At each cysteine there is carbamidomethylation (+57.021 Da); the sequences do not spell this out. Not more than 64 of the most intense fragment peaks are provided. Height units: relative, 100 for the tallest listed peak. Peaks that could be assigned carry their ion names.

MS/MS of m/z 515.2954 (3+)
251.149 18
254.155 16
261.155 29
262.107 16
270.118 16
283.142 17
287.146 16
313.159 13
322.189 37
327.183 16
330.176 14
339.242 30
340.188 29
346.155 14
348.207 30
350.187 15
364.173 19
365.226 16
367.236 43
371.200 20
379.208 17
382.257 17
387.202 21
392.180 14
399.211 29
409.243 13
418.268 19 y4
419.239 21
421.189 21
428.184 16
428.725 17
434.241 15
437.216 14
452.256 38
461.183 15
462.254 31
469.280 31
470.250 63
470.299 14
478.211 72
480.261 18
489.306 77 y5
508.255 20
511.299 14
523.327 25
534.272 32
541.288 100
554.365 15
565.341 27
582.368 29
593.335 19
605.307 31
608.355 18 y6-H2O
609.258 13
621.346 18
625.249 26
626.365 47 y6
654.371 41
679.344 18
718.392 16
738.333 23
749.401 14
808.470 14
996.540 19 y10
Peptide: TVPHLADAIHAAVTK (prob. 90%)
Calculated mass: 1542.8518 Da
Precursor error: +8.1 ppm
Share of listed intensity explained: 11%
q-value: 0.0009
Species: Hordeum vulgare
Residues whose order the peaks leave open: T1-L5, A6-I9, A12-K15

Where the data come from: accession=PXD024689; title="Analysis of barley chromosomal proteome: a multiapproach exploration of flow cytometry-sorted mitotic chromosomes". The sample was prepared from Hordeum vulgare. Digestion enzyme: trypsin. Acquisition instrument: maXis.